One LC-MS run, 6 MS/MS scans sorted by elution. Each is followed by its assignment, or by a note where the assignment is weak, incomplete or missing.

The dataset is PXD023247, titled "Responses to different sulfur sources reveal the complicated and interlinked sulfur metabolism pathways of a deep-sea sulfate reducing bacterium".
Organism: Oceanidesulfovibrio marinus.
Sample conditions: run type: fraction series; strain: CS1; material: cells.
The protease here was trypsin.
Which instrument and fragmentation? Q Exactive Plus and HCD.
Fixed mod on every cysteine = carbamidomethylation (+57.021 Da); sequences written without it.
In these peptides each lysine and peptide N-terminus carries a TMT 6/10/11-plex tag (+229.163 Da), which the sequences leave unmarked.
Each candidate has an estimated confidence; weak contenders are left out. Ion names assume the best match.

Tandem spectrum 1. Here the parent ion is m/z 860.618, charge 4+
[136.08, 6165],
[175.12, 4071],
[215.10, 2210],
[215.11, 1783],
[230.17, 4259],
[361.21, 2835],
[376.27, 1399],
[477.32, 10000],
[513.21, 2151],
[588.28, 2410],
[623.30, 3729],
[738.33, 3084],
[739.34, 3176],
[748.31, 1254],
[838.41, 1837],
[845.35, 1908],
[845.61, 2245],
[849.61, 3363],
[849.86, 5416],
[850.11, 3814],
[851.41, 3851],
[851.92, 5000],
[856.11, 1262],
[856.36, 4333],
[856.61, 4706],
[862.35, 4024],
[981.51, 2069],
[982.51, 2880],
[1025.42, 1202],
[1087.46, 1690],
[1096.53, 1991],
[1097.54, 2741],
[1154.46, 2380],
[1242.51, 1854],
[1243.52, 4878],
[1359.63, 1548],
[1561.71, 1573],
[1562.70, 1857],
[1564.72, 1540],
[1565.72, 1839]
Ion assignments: y1 +R = 175.12, b3 +END = 588.28, b4 +C = 748.31, b5 +N = 862.35, b6 +Y = 1025.42, b7 +E = 1154.46, precursor-H2O++++ = 856.11, precursor-NH3++++ = 856.36, immonium Y = 136.08, tag ion = 230.17, precursor-NH3++++ 13C = 856.61
Top candidate: ENDCNYELAGHTCNIGTEQYNQGLSER with a calcium ion in place of two protons (+37.947 Da); the site is not settled
Match confidence: tentative, 40%
Measured neutral mass: 3438.443 Da

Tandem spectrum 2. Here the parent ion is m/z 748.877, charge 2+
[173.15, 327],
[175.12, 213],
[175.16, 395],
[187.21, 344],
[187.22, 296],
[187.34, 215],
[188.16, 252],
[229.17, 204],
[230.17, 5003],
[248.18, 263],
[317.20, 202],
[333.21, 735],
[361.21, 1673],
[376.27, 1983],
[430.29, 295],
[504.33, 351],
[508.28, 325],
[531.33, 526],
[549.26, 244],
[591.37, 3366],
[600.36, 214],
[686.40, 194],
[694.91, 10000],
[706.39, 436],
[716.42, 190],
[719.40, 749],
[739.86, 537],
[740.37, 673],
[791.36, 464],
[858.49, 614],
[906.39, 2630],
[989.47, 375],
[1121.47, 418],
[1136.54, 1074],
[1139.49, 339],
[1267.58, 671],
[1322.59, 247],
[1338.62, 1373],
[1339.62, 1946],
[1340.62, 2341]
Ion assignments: y1 +K = 376.27, y2 +Q = 504.33, y3 +S = 591.37, y4 +D = 706.39, y7 +D(-18.01)GE = 989.47, y8 +F = 1136.54, b1 +M = 361.21, b2 +F = 508.28, b5 +D(-18.01)GE = 791.36, b6 +D = 906.39, b8 +SQ = 1121.47, a1 = 333.21, precursor-H2O++ = 739.86, precursor-NH3++ = 740.37, tag ion = 230.17
Top candidate: MFD(-18.01)GEDSQK
Match confidence: tentative, 55%
Not ruled out: MFDGE(-18.01)DSQK [doubtful, 30%]
Protein match: Glycine betaine/L-proline ABC transporter substrate-binding protein ProX (proX, A0A6P1ZF96); Measured neutral mass: 1495.739 Da

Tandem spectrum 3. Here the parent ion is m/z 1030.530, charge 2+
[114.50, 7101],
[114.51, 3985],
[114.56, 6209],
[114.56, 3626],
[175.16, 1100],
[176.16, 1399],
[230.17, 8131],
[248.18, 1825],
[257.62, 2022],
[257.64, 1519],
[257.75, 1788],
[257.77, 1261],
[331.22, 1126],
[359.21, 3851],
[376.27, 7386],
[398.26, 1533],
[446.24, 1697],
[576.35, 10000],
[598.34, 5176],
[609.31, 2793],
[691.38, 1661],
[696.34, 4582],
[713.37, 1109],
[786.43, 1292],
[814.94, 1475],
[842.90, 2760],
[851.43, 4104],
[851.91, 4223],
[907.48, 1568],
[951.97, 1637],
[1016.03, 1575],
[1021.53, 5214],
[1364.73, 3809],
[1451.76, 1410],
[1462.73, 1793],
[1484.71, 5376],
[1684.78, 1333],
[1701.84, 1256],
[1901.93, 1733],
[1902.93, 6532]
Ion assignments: y1 +K = 376.27, y3 +AE = 576.35, y4 +D = 691.38, y11 = 1364.73, y12 +S = 1451.76, y14 +SY = 1701.84, y14++ = 851.43, b1 +E = 359.21, b2 +S = 446.24, b3 +Y = 609.31, b4 +S = 696.34, b12 = 1484.71, b14 +AE = 1684.78, a1 = 331.22, precursor-H2O++ = 1021.53, tag ion = 230.17
Top candidate: ESYSPAAAIVEDAEK + a sodium ion in place of a proton (+21.982 Da) (site open)
Match confidence: fairly confident, 90%
Protein match: Universal stress protein (DQK91_02470, A0A6P1ZNJ7); Measured neutral mass: 2059.045 Da

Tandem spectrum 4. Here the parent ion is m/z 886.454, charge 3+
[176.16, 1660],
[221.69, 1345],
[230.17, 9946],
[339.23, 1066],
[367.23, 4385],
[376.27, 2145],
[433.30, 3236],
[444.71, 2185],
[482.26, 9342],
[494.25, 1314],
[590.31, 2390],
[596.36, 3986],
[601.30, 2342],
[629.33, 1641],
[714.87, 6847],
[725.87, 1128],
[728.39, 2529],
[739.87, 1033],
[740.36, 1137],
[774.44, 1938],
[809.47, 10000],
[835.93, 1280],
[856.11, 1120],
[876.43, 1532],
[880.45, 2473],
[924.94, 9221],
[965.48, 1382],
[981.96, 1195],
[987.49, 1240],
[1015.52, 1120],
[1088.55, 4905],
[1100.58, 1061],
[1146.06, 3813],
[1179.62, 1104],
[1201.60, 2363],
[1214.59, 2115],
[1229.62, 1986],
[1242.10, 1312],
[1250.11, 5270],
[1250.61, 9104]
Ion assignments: y1 +K = 376.27, y2 +G = 433.30, y3 +Y = 596.36, y6 +GGV = 809.47, y10 = 1201.60, y10++ = 601.30, y13++ +GGL = 714.87, y15++ +IE = 835.93, y17++ +CV = 965.48, y19++ +FV = 1088.55, y20++ +D = 1146.06, b1 +H = 367.23, b2 +D = 482.26, b3 +F = 629.33, b4 +V = 728.39, b5++ +C = 444.71, b6 +V = 987.49, b6++ = 494.25, b7 +I = 1100.58, b8 +E = 1229.62, b15++ = 924.94, b17++ +GG = 981.96, a1 = 339.23, precursor-H2O+++ = 880.45, tag ion = 230.17
Top candidate: HDFVCVIEGGLPTGDGGVYGK + a sodium ion in place of a proton (+21.982 Da) (site open)
Match confidence: fairly confident, 90%
Protein match: cytochrome-c3 hydrogenase (DQK91_07030, A0A6P1ZIM3); Measured neutral mass: 2656.340 Da

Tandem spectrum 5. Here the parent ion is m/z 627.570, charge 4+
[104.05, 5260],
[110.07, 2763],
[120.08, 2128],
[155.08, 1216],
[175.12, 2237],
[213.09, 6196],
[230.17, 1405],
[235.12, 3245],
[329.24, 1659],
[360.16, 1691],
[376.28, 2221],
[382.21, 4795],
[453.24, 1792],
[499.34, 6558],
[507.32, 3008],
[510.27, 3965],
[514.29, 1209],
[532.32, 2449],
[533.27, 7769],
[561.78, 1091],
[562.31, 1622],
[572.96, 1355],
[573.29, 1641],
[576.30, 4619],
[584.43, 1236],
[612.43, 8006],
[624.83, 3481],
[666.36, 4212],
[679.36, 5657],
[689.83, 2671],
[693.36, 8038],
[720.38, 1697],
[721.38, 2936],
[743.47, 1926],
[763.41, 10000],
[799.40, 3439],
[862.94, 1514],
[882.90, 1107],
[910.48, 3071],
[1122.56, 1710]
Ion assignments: y1 +R = 175.12, y4 +STF = 510.27, y6 +GV = 666.36, y7 +P = 763.41, y7++ = 382.21, y8 +F = 910.48, y10 +PD = 1122.56, y10++ = 561.78, y15++ = 882.90, b1 +V = 329.24, b3 +LG = 499.34, b4 +I = 612.43, b5 +M = 743.47, b10++ = 693.36, b12++ +PD = 799.40, a4 = 584.43, PG internal = 155.08, PD internal = 213.09, PH internal = 235.12, PDF internal = 360.16, immonium M = 104.05, immonium H = 110.07, immonium F = 120.08, tag ion = 230.17
Top candidate: VLGIMQEEPHPDFPGVSTFR with a sodium ion in place of a proton (+21.982 Da) (unlocalised)
Match confidence: fairly confident, 90%
Protein match: Tripartite tricarboxylate transporter substrate binding protein (DQK91_02585, A0A6P1ZQS4); Measured neutral mass: 2506.251 Da

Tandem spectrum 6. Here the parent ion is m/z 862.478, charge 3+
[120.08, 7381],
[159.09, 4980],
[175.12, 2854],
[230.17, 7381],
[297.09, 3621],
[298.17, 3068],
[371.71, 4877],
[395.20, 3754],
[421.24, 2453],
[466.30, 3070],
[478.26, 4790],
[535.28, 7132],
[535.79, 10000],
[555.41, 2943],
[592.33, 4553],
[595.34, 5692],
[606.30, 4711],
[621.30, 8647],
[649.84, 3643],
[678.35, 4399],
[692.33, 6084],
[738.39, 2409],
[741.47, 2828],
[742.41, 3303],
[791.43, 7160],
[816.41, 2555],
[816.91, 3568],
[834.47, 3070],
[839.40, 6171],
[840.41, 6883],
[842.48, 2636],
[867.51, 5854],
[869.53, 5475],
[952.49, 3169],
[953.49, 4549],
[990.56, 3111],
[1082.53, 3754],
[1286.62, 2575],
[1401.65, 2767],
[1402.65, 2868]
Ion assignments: y2 +MM(+15.99) = 297.09, y5 +PVL = 606.30, b3 +LIV = 555.41, b5 +AD = 741.47, b6 +Q = 869.53, b14++ = 990.56, tag ion = 230.17
Top candidate: LIVADQIADDNPQKPVLMM(+15.99)
Match confidence: tentative, 55%
Not ruled out: LIVADQIADDNPQKPVLM(+15.99)M [doubtful, 10%]
Measured neutral mass: 2584.412 Da